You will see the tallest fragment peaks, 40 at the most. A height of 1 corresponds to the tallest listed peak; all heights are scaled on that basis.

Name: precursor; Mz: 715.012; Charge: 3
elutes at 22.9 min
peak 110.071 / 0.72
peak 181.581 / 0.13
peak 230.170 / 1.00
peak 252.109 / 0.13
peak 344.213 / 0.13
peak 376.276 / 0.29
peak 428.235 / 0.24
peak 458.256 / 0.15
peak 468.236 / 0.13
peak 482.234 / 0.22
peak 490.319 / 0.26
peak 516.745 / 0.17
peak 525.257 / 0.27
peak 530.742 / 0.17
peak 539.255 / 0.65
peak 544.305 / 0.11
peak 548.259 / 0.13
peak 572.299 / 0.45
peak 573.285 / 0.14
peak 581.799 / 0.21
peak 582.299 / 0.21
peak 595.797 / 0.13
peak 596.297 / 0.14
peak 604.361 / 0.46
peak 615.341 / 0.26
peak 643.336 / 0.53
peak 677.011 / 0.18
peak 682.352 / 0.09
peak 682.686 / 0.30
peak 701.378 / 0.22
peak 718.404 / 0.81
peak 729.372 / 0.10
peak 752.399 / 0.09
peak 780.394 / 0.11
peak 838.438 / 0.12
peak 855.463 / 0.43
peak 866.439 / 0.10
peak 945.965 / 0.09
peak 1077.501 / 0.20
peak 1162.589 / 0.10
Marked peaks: 110.07: imm. H | 230.17: tag ion | 252.11: internal-HN | 344.21: b(1) | 376.28: y(1) | 428.24: y(5)++ | 458.26: b(2) | 482.23: b(7)-H3PO4++ | 490.32: y(2) | 539.26: b(8)-H3PO4++ | 544.31: a(3) | 572.30: b(3) | 595.80: b(9)-H3PO4++ | 596.30: b(9)-H3PO4++ M+1 | 604.36: y(3) | 615.34: a(4) | 643.34: b(4) | 682.35: parent-H3PO4+++ | 701.38: y(4)-NH3 | 718.40: y(4) | 752.40: a(5) | 780.39: b(5) | 838.44: y(5)-NH3 | 855.46: y(5) | 1077.50: b(8)-H3PO4
Hits: {"[+229.1629]-NNNAHS[+79.9663]NNIHNNNK[+229.1629]": "99%"}
Monoisotopic mass: 2142.0122 Da; Explained intensity: 77%; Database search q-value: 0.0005; Source protein: Calponin homology domain-containing protein, putative (PF3D7_1447800, Q8IKZ7); Location: 1721-1734; Species: Plasmodium falciparum; Order not shown by the fragments: S6-I9

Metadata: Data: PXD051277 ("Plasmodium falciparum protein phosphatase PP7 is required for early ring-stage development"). The origin of the sample is Plasmodium falciparum 3D7. Recorded for this sample: strain: 3D7 DiCre PP7-HA:loxP; material: schizonts (saponin-lysed parasite pellet); medium: RPMI 1640 with Albumax II in human erythrocytes; extract: SMOAC phosphopeptide enrichment, basic reversed-phase fractionation; tmt channels: vehicle (DMSO) vs rapamycin-induced PP7 disruption, 5 each; fraction: fraction 4. Digestion was done with trypsin. Mass spectrometer: Orbitrap Eclipse. Fragmentation method: HCD.